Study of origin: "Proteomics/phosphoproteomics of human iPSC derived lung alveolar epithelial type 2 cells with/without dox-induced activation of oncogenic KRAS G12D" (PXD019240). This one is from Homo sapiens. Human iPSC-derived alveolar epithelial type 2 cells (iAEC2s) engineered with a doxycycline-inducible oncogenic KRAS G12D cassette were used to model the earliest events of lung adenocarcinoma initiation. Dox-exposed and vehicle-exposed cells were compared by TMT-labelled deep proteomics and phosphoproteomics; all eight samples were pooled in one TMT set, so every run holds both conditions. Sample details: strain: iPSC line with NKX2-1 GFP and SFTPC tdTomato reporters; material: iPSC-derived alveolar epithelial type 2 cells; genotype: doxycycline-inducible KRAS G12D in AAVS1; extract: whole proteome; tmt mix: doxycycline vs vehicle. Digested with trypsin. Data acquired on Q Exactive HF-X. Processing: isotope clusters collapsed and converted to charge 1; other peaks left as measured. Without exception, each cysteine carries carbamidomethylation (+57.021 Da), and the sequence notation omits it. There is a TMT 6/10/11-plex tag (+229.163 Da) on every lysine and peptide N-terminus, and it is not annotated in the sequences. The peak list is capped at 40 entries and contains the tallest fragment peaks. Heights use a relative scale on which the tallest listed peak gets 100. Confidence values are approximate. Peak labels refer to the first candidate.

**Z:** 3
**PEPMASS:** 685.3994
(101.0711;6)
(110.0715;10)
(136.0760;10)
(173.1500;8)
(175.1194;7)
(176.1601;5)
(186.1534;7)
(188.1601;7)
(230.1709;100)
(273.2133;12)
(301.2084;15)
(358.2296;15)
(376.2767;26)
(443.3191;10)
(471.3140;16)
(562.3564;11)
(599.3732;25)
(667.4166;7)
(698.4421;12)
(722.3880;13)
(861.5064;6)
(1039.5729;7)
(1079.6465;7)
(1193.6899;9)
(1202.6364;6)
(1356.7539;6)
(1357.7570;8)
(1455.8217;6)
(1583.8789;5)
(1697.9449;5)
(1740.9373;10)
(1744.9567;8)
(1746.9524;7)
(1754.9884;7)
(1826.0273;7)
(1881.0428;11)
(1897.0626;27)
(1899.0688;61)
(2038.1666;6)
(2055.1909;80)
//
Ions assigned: 376.2767 y1 +K; 562.3564 y2 +W; 722.3880 y3 +C; 1079.6465 y4 +K; 1193.6899 y5 +N; 1356.7539 y6 +Y; 1455.8217 y7 +V; 1583.8789 y8 +Q; 301.2084 b1 +A; 358.2296 b2 +G; 471.3140 b3 +L; 599.3732 b4 +Q; 698.4421 b5 +V; 861.5064 b6 +Y; 273.2133 a1; 443.3191 a3; 101.0711 imm(Q); 136.0760 imm(Y); 230.1709 intact tag; 1357.7570 y6 13C
Likeliest peptide: AGLQVYNKCWK
Certainty: secure, 99%
Mods: only the fixed ones
Chemical formula: C86[13C]12H155N20[15N]3O22S
Precursor error: +0.6 ppm
Bond coverage: 10 of 10
From protein: CD59 glycoprotein (CD59, P13987)
Species: Homo sapiens
Observed mass: 2053.176 Da